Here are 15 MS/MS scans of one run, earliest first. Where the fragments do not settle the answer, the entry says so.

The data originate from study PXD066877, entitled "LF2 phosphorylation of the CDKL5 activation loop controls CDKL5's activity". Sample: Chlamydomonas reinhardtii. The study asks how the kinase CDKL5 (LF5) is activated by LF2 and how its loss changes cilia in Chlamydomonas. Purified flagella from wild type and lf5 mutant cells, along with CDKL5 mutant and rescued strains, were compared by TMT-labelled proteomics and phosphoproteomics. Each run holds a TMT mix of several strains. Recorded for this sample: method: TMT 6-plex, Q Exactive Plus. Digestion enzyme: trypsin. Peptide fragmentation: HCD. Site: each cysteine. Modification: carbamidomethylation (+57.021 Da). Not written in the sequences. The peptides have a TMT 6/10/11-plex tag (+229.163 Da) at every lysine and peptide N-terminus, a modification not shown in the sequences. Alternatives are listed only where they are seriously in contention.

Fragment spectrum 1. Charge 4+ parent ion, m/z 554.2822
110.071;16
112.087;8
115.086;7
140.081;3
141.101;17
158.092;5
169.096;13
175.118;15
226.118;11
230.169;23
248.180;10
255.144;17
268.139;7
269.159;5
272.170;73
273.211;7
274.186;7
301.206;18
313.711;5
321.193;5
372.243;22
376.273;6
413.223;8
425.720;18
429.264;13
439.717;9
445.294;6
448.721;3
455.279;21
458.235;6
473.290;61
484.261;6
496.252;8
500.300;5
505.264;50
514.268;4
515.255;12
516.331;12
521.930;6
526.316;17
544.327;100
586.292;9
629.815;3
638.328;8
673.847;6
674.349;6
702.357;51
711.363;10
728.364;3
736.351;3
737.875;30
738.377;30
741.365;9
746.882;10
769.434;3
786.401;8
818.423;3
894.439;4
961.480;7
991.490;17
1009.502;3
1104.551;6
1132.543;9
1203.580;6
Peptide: AATAPAGAQRPPS[Phospho]AAAGGEPR picked at isotope +1, 0.99
Mods: phosphorylation on S13
Elemental formula: C87[13C]4H151N29[15N]O32P
Calculated monoisotopic mass: 2212.0953 Da
Explained peaks: 112.09: immonium R-NH3 | 141.10: internal-AP-CO | 158.09: y1-NH3 | 169.10: internal-AP | 175.12: y1 | 226.12: internal-PAG | 230.17: whole tag | 255.14: y2-NH3 | 272.17: y2 | 273.21: a1 | 301.21: b1 | 372.24: b2 | 413.22: internal-GAQR | 445.29: a3 | 455.28: b3-H2O | 458.24: y4 | 473.29: b3 | 496.25: y11-H3PO4^2 | 515.26: y5 | 516.33: a4 | 526.32: b4-H2O | 544.33: b4 | 586.29: y6 | 638.33: y13-H3PO4^2 | 673.85: y14-H3PO4^2 | 674.35: y14-H3PO4^2 iso1 | 702.36: y15-H3PO4^2 | 728.36: y8 | 737.88: y16-H3PO4^2 | 738.38: y16-H3PO4^2 iso1 | 769.43: b7 | 786.40: y17-H3PO4^2 | 894.44: y10-H3PO4 | 991.49: y11-H3PO4

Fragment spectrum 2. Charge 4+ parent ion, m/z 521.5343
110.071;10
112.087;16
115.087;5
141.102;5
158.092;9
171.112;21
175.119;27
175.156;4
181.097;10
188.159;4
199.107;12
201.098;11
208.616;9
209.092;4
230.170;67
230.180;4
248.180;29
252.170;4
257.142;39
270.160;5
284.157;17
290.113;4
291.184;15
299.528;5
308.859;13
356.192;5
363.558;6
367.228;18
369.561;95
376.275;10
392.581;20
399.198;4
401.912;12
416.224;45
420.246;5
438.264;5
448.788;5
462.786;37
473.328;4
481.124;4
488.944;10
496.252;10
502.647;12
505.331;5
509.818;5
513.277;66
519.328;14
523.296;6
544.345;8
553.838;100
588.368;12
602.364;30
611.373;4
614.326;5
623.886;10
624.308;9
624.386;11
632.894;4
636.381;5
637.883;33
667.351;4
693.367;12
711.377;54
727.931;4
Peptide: HAEKLS[Phospho]PAPTPPGSR, 0.99
Mods: phosphorylation on S6
Elemental formula: C83[13C]8H150N23[15N]2O28P
Calculated monoisotopic mass: 2082.1029 Da
Explained peaks: 110.07: immonium H | 112.09: immonium R-NH3 | 158.09: y1-NH3 | 171.11: internal-PT-CO | 175.12: y1 | 181.10: internal-PT-H2O | 199.11: internal-PT | 208.62: y4^2 | 230.17: whole tag | 257.14: y5^2 | 284.16: b3^2 | 308.86: b4^3 | 356.19: y7^2 | 367.23: b1 | 399.20: y4-NH3 | 416.22: y4 | 438.26: b2 | 462.79: b4^2 | 496.25: y5-NH3 | 513.28: y5 | 519.33: b5^2 | 553.84: b6-H3PO4^2 | 602.36: b7-H3PO4^2 | 614.33: y6 | 637.88: b8-H3PO4^2 | 693.37: y7-H2O | 711.38: y7

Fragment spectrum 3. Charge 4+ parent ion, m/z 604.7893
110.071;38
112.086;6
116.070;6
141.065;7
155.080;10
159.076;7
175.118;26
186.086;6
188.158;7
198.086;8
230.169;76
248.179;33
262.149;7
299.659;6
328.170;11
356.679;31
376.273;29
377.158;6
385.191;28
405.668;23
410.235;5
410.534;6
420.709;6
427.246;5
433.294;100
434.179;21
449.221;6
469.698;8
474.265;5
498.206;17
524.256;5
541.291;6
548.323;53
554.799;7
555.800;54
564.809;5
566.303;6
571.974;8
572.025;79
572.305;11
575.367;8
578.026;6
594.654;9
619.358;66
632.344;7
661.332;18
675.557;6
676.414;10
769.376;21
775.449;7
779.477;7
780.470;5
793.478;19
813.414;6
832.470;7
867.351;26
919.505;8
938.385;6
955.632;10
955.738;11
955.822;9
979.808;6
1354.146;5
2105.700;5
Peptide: GAS[Phospho]GGGGGGAGAGAGGTSSGGVADGK picked at isotope +1, 0.90
Mods: phosphorylation on S3
Elemental formula: C87[13C]8H158N29[15N]2O40P
Calculated monoisotopic mass: 2414.1229 Da
Explained peaks: 186.09: internal-GGA | 230.17: whole tag | 376.27: y1 | 427.25: b3-H3PO4 | 433.29: y2 | 541.29: b5-H3PO4 | 548.32: y3 | 619.36: y4 | 769.38: b9-H3PO4 | 775.45: y6 | 832.47: y7 | 867.35: b9 | 919.51: y8 | 938.39: b10

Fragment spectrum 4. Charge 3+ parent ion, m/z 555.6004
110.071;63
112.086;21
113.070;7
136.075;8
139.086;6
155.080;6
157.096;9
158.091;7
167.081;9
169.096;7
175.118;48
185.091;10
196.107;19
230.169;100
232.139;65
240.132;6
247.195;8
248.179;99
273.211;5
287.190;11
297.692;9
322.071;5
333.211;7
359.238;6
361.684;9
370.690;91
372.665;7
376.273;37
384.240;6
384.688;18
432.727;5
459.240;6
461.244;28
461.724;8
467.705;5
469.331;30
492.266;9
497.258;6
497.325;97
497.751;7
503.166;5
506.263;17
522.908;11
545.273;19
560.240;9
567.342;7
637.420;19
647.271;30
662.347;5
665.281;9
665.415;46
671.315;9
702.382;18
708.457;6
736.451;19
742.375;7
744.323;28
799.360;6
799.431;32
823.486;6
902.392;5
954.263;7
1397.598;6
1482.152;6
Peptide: GPLPAASPS[Phospho]GSSN[Deamidated]GR, 0.70; alternatively something unlisted, 0.30
Explained peaks: 112.09: immonium R-NH3 | 158.09: y1-NH3 | 175.12: y1 | 230.17: whole tag | 232.14: y2 | 240.13: internal-PAA | 287.19: b1 | 372.67: y8-H3PO4^2 | 384.24: b2 | 469.33: a3 | 497.33: b3 | 560.24: y6-H2O | 637.42: a5 | 647.27: y7-H3PO4 | 665.42: b5 | 708.46: a6 | 736.45: b6 | 744.32: y8-H3PO4 | 823.49: b7 | 902.39: y10-H3PO4

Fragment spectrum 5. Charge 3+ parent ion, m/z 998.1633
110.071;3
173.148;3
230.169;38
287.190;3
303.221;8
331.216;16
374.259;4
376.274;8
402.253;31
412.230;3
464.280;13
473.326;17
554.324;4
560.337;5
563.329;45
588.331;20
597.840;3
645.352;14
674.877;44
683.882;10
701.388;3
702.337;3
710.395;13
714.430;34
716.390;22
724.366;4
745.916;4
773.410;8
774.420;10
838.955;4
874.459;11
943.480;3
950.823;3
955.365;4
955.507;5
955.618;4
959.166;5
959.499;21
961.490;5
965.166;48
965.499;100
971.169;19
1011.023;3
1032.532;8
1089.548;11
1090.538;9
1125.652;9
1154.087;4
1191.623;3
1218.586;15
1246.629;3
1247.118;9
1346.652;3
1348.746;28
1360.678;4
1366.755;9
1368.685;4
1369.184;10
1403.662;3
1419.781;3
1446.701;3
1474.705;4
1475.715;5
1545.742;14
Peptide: TAWGAGTSAGEQGAAPGS[Phospho]PTGRPGSPK picked at isotope +1, 0.99
Mods: phosphorylation on S18
Elemental formula: C119[13C]8H202N35[15N]2O44P
Calculated monoisotopic mass: 2990.4653 Da
Explained peaks: 230.17: whole tag | 303.22: a1 | 331.22: b1 | 374.26: a2 | 376.27: y1 | 402.25: b2 | 412.23: internal-PTGR | 464.28: y7^2 | 473.33: y2 | 554.32: y9-H2O^2 | 560.34: a3 | 563.33: y9^2 | 588.33: b3 | 597.84: y10-H3PO4^2 | 645.35: b4 | 674.88: y12-H3PO4^2 | 710.40: y13-H3PO4^2 | 714.43: y5 | 716.39: b5 | 745.92: y14-H3PO4^2 | 773.41: b6 | 774.42: y15-H3PO4^2 | 874.46: b7 | 943.48: b8-H2O | 961.49: b8 | 965.17: parent-H3PO4^3 | 965.50: parent-H3PO4^3 iso1 | 1032.53: b9 | 1089.55: b10 | 1090.54: b22-H3PO4^2 | 1125.65: y9 | 1218.59: b11 | 1246.63: y25-H3PO4^2 | 1346.65: b12 | 1348.75: y12-H3PO4 | 1403.66: b13 | 1419.78: y13-H3PO4 | 1446.70: a14 | 1474.71: b14 | 1475.72: b14 iso1 | 1545.74: b15

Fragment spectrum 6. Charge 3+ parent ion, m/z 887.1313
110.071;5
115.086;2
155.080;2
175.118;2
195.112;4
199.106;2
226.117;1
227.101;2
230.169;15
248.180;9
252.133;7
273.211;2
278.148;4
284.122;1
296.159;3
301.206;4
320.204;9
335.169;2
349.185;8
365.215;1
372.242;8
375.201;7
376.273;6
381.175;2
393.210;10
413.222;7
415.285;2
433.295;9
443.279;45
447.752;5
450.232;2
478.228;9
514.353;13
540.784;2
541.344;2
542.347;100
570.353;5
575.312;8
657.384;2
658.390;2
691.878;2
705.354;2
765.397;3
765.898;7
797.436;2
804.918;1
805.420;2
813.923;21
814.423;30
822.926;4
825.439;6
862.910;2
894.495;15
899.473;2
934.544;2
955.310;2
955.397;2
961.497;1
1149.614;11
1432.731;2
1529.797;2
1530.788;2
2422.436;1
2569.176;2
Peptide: AAAVPPPTPPGPEPSAPS[Phospho]ASHGK picked at isotope +1, 0.99
Mods: phosphorylation on S18
Elemental formula: C110[13C]8H187N28[15N]2O37P
Calculated monoisotopic mass: 2657.3620 Da
Explained peaks: 110.07: immonium H | 155.08: internal-PG | 195.11: internal-PP | 199.11: internal-PT | 227.10: internal-PE | 230.17: whole tag | 252.13: internal-PPG | 273.21: a1 | 278.15: internal-PPT-H2O | 284.12: internal-GPE | 296.16: internal-PPT | 301.21: b1 | 349.19: internal-PPGP | 365.22: internal-AVPP | 372.24: b2 | 376.27: y1 | 381.18: internal-PGPE | 393.21: internal-PPPT | 415.29: a3 | 433.30: y2 | 443.28: b3 | 447.75: y7-H3PO4^2 | 450.23: internal-PTPPG | 478.23: internal-PPGPE | 514.35: a4 | 542.35: b4 | 570.35: y3 | 575.31: y10-H3PO4^2 | 657.38: y4 | 658.39: y4 iso1 | 765.40: y14-H3PO4^2 | 765.90: y14-H3PO4^2 iso1 | 797.44: y6-H3PO4 | 813.92: y15-H3PO4^2 | 814.42: y15-H3PO4^2 iso1 | 862.91: y15^2 | 894.50: y7-H3PO4 | 934.54: b8 | 961.50: y18-H3PO4^2 | 1149.61: y10-H3PO4 | 1432.73: y13-H3PO4

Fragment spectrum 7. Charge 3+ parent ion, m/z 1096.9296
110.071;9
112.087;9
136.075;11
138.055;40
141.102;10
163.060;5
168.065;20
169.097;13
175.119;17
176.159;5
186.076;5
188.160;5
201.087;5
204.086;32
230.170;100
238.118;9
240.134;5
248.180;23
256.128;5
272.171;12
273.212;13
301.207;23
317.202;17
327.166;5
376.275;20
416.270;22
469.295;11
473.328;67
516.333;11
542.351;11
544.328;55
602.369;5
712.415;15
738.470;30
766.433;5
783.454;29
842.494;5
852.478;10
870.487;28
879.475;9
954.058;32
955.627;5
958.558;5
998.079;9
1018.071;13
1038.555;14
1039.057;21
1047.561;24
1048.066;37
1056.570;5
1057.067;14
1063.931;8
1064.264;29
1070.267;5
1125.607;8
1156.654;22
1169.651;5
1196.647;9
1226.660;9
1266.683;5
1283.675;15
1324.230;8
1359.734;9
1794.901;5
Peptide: SVQPAASPSAASPPAGAKPTGYPVS[Phospho]PK picked at isotope +1, 0.99
Mods: phosphorylation on S25
Elemental formula: C136[13C]12H239N33[15N]3O45P
Calculated monoisotopic mass: 3286.7571 Da
Explained peaks: 136.08: immonium Y | 141.10: internal-PA-CO | 169.10: internal-PA | 230.17: whole tag | 238.12: internal-ASP-H2O | 240.13: internal-PAA | 256.13: internal-ASP | 317.20: b1 | 327.17: internal-PAAS | 376.28: y1 | 416.27: b2 | 473.33: y2 | 516.33: a3 | 542.35: y3-H3PO4 | 544.33: b3 | 712.42: b5 | 738.47: y5-H3PO4 | 766.43: b6-NH3 | 783.45: b6 | 842.49: a7 | 852.48: b7-H2O | 870.49: b7 | 954.06: y15-H3PO4^2 | 958.56: y7-H3PO4 | 1063.93: parent-H3PO4^3 | 1064.26: parent-H3PO4^3 iso1 | 1125.61: b10 | 1156.65: y9-H3PO4 | 1196.65: b11 | 1226.66: b22^2 | 1266.68: b23-NH3^2 | 1283.68: b12

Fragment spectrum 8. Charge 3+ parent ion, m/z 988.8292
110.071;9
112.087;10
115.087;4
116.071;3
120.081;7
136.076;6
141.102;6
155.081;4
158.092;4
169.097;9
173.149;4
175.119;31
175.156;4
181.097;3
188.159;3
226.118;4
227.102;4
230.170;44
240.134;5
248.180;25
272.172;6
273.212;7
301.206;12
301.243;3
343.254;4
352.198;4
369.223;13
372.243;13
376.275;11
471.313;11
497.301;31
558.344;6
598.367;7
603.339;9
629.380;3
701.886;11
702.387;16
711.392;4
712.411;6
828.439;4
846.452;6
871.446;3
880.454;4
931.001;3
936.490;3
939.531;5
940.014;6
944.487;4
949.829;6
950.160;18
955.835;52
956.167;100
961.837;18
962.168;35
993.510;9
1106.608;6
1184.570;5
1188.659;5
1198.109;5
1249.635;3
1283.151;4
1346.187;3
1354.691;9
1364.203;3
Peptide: AAVSNSSFLPSGDTHNRLS[Phospho]NPGVAVR picked at isotope +2, 0.55; alternatively AAVSNSSFLPSGDT[Phospho]HNRLSNPGVAVR picked at isotope +2, 0.25; alternatively AAVSNSSFLPS[Phospho]GDTHN[Deamidated]RLSNPGVAVR picked at isotope +1, 0.05; alternatively something unlisted, 0.15
Explained peaks (top candidate): 110.07: immonium H | 112.09: immonium R-NH3 | 120.08: immonium F | 158.09: y1-NH3 | 175.12: y1 | 230.17: whole tag | 273.21: a1 | 301.21: b1 | 372.24: b2 | 471.31: b3 | 558.34: b4 | 598.37: y6 | 701.89: y13-H3PO4^2 | 702.39: y13-H3PO4^2 iso1 | 712.41: y7 | 828.44: b7-H2O | 846.45: b7 | 936.49: y18-H3PO4^2 | 993.51: b8 | 1106.61: b9

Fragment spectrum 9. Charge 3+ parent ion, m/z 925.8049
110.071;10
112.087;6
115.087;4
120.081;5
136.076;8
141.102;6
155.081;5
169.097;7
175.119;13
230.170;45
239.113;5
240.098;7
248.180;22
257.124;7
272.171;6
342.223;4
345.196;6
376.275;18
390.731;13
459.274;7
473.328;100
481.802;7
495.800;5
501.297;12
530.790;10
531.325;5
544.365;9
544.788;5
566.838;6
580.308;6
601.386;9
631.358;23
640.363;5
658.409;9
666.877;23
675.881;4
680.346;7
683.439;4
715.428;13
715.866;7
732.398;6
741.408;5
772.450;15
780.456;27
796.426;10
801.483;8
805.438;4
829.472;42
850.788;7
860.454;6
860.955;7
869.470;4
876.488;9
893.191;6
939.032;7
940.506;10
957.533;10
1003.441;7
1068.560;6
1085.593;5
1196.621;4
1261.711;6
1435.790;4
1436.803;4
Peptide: DRPIS[Phospho]PLAAEAMQQQGGGGGAPK picked at isotope +1, 0.99
Mods: phosphorylation on S5
Elemental formula: C109[13C]8H195N32[15N]2O39PS
Calculated monoisotopic mass: 2773.3988 Da
Explained peaks: 112.09: immonium R-NH3 | 141.10: internal-AP-CO | 169.10: internal-AP | 230.17: whole tag | 257.12: internal-QQ | 345.20: b1 | 376.28: y1 | 390.73: b5-H3PO4^2 | 473.33: y2 | 495.80: b7-H3PO4^2 | 501.30: b2 | 544.37: y3 | 544.79: b7^2 | 566.84: b9-H3PO4^2 | 580.31: b8^2 | 601.39: y4 | 631.36: b10-H3PO4^2 | 658.41: y5 | 666.88: b11-H3PO4^2 | 680.35: b10^2 | 715.43: y6 | 715.87: b11^2 | 732.40: b12-H3PO4^2 | 772.45: y7 | 780.46: b5-H3PO4 | 796.43: b13-H3PO4^2 | 829.47: y8 | 860.45: b14-H3PO4^2 | 860.96: b14-H3PO4^2 iso1 | 940.51: y9-NH3 | 957.53: y9 | 1068.56: y10-NH3 | 1085.59: y10 | 1196.62: y11-NH3 | 1261.71: b10-H3PO4

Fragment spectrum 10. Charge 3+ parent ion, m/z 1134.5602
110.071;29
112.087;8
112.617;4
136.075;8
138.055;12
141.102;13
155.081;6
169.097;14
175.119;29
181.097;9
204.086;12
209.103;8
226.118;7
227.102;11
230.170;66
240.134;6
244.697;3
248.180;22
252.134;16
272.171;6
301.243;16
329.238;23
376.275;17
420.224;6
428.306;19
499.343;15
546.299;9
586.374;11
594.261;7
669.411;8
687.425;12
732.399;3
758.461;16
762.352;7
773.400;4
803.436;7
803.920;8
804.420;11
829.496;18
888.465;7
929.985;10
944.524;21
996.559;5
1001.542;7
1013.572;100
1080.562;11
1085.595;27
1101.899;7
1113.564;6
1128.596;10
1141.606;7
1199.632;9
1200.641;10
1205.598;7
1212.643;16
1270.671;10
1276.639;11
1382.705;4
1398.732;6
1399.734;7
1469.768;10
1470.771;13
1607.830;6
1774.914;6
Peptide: VVASTAADGM[Oxidation]GAPAT[Phospho]PAHAQAADPLASVGGSAVR picked at isotope +2, 0.99
Mods: oxidation on M10 and phosphorylation on T15
Elemental formula: C137[13C]4H233N41[15N]O51PS
Calculated monoisotopic mass: 3398.6493 Da
Explained peaks: 110.07: immonium H | 112.09: immonium R-NH3 | 141.10: internal-AP-CO | 169.10: internal-AP | 175.12: y1 | 209.10: internal-AH | 226.12: internal-GAP | 230.17: whole tag | 240.13: internal-APA | 301.24: a1 | 329.24: b1 | 428.31: b2 | 499.34: b3 | 546.30: y6 | 586.37: b4 | 669.41: b5-H2O | 687.43: b5 | 732.40: y8 | 758.46: b6 | 803.44: y9 | 803.92: y17^2 | 804.42: y17^2 iso1 | 829.50: b7 | 944.52: b8 | 1001.54: b9 | 1013.57: y11 | 1128.60: y12 | 1141.61: b11-CH4SO | 1199.63: y13 | 1200.64: y13 iso1 | 1205.60: b11 | 1212.64: b12-CH4SO | 1270.67: y14 | 1276.64: b12 | 1398.73: y15 | 1399.73: y15 iso1 | 1469.77: y16 | 1470.77: y16 iso1 | 1774.91: y19

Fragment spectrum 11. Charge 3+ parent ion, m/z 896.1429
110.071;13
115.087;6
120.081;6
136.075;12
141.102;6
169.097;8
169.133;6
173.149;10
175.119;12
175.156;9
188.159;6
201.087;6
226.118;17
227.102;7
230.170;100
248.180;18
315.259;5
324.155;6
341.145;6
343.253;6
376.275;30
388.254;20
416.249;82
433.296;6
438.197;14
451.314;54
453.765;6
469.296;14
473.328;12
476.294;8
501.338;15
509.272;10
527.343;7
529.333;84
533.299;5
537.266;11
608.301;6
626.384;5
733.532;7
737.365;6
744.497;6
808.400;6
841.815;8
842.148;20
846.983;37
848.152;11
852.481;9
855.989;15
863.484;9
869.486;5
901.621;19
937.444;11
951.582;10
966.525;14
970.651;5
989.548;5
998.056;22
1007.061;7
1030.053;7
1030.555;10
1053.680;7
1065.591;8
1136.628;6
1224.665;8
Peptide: WLPPENVAYGNM[Oxidation]S[Phospho]PAKK picked at isotope +1, 0.95
Mods: oxidation on M12 and phosphorylation on S13
Elemental formula: C111[13C]12H193N25[15N]3O34PS
Calculated monoisotopic mass: 2684.4006 Da
Explained peaks: 136.08: immonium Y | 141.10: internal-PA-CO | 169.10: internal-PA | 227.10: internal-PE | 230.17: whole tag | 324.16: internal-PPE | 341.15: internal-PEN | 376.28: y1 | 388.25: a1 | 416.25: b1 | 438.20: internal-PPEN | 451.31: y4^2 | 501.34: a2 | 529.33: b2 | 537.27: internal-PPENV | 608.30: internal-PPENVA | 626.38: b3 | 733.53: y2 | 852.48: b5 | 901.62: y4 | 966.53: b6 | 970.65: y5-H3PO4 | 1030.05: y15-H3PO4^2 | 1030.56: y15-H3PO4^2 iso1 | 1065.59: b7 | 1136.63: b8

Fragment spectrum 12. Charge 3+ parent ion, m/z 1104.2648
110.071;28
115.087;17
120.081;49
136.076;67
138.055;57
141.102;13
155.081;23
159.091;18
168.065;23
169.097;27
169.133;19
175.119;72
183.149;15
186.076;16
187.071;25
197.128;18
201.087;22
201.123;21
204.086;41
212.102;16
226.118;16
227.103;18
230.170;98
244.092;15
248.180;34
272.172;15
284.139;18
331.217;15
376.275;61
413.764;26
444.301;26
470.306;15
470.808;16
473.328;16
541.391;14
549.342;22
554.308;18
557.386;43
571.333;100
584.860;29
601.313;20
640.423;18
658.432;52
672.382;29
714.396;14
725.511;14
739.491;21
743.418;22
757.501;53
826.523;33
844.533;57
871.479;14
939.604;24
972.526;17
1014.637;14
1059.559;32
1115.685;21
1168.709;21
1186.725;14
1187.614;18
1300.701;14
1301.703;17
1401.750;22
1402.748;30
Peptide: TLLTVSLGTAYADGDTVTLQSTQATPWLR picked at isotope +2, 0.99
Mods: only the fixed ones
Elemental formula: C144[13C]4H239N36[15N]O48
Calculated monoisotopic mass: 3307.7503 Da
Explained peaks: 136.08: immonium Y | 159.09: immonium W | 175.12: y1 | 187.07: internal-AD | 201.12: internal-TV | 230.17: whole tag | 244.09: internal-ADG | 284.14: internal-PW | 331.22: b1 | 444.30: b2 | 554.31: y4-NH3 | 557.39: b3 | 571.33: y4 | 640.42: b4-H2O | 658.43: b4 | 672.38: y5 | 739.49: b5-H2O | 743.42: y6 | 757.50: b5 | 826.52: b6-H2O | 844.53: b6 | 871.48: y7 | 939.60: b7-H2O | 972.53: y8 | 1014.64: b8 | 1059.56: y9 | 1115.69: b9 | 1168.71: b10-H2O | 1186.73: b10 | 1187.61: y10 | 1300.70: y11 | 1301.70: y11 iso1 | 1401.75: y12 | 1402.75: y12 iso1

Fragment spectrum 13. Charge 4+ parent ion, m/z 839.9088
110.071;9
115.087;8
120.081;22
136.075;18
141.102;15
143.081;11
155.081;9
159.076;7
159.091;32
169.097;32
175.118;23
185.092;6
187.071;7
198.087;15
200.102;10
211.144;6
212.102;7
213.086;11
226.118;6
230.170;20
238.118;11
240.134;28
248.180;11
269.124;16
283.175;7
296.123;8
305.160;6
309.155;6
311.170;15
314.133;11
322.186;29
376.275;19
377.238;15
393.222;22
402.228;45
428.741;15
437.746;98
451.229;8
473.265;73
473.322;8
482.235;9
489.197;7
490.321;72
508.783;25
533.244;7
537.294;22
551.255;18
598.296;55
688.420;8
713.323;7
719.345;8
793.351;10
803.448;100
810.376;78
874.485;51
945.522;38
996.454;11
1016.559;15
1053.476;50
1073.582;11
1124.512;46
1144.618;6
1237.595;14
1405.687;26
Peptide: FLPTDAAAGASAPAAAGNS[Phospho]PALAGWPDFEFR picked at isotope +1, 0.60; alternatively FLPTDAAAGAS[Phospho]APAAAGNSPALAGWPDFEFR picked at isotope +1, 0.35
Too few site-determining ions to place the modification firmly.
Explained peaks (top candidate): 115.09: internal-AA-CO | 120.08: immonium F | 141.10: internal-AP-CO | 143.08: internal-AA | 159.08: internal-AS | 159.09: immonium W | 169.10: internal-AP | 175.12: y1 | 185.09: internal-PD-CO | 187.07: internal-DA | 200.10: internal-AAG | 211.14: internal-LP | 213.09: internal-PD | 226.12: y3^2 | 230.17: whole tag | 240.13: internal-APA | 296.12: internal-PTD-H2O | 305.16: y2-NH3 | 311.17: internal-APAA | 314.13: internal-PTD | 322.19: y2 | 377.24: b1 | 451.23: y3 | 482.24: internal-PAAAGN | 489.20: internal-PDFE | 490.32: b2 | 598.30: y4 | 688.42: b4 | 713.32: y5 | 793.35: y6-NH3 | 803.45: b5 | 810.38: y6 | 874.49: b6 | 945.52: b7 | 996.45: y7 | 1016.56: b8 | 1053.48: y8 | 1073.58: b9 | 1124.51: y9 | 1144.62: b10 | 1237.60: y10 | 1405.69: y12

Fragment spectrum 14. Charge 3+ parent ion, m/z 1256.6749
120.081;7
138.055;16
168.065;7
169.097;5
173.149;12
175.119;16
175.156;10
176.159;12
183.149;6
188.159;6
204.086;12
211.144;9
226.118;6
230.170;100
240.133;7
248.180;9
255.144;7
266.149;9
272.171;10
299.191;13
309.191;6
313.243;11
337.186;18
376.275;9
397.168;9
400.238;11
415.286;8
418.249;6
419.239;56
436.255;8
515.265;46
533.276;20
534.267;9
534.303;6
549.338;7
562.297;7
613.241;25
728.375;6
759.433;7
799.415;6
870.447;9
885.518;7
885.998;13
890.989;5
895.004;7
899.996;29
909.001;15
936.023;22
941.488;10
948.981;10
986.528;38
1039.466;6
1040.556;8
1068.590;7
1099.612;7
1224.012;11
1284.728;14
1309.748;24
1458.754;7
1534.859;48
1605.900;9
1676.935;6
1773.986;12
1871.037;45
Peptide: S[Phospho]TN[Deamidated]GGVAAAVMNVGKPPAAPGAPLIPILEDFPR picked at isotope +1, 0.90
Mods: phosphorylation on S1 and deamidation on N3
Elemental formula: C161[13C]8H275N40[15N]2O50PS
Calculated monoisotopic mass: 3765.9935 Da
Explained peaks: 120.08: immonium F | 169.10: internal-PA | 175.12: y1 | 183.15: internal-PL-CO | 211.14: internal-PL | 226.12: internal-APG | 230.17: whole tag | 240.13: internal-PAA | 255.14: y2-NH3 | 266.15: internal-PPA | 272.17: y2 | 337.19: internal-PPAA | 397.17: b1 | 400.24: b2-H3PO4 | 415.29: internal-GK | 419.24: y3 | 436.26: internal-PGAPL | 515.27: b3-H3PO4 | 534.27: y4 | 549.34: internal-PGAPLI | 613.24: b3 | 728.38: b6-H3PO4 | 799.42: b7-H3PO4 | 870.45: b8-H3PO4 | 900.00: b15-H3PO4^2 | 936.02: y18^2 | 941.49: b9-H3PO4 | 948.98: b15^2 | 986.53: y8 | 1039.47: b9 | 1040.56: b10-H3PO4 | 1099.61: y9 | 1309.75: y11 | 1534.86: y14 | 1605.90: y15 | 1676.94: y16 | 1773.99: y17 | 1871.04: y18

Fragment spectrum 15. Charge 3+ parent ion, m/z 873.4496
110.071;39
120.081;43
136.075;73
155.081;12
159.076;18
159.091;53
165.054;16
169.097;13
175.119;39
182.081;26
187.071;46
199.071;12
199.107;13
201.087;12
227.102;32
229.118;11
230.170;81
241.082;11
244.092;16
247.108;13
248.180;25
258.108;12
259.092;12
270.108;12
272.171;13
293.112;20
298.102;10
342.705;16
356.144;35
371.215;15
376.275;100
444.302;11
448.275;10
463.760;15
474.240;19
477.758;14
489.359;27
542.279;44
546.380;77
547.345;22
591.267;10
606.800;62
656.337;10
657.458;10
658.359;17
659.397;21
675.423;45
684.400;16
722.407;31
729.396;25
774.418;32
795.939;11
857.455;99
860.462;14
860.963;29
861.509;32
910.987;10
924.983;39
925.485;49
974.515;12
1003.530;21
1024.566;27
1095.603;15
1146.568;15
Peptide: TISGADT[Phospho]PEEVLAYWEGLK picked at isotope +1, 0.99
Mods: phosphorylation on T7
Elemental formula: C110[13C]8H184N23[15N]2O39P
Calculated monoisotopic mass: 2616.3130 Da
Explained peaks: 136.08: immonium Y | 159.09: immonium W | 230.17: whole tag | 244.09: internal-GAD | 356.14: internal-PEE | 376.28: y1 | 444.30: b2 | 489.36: y2 | 546.38: y3 | 659.40: b5 | 675.42: y4 | 774.42: b6 | 857.46: b7-H3PO4 | 861.51: y5 | 1024.57: y6 | 1095.60: y7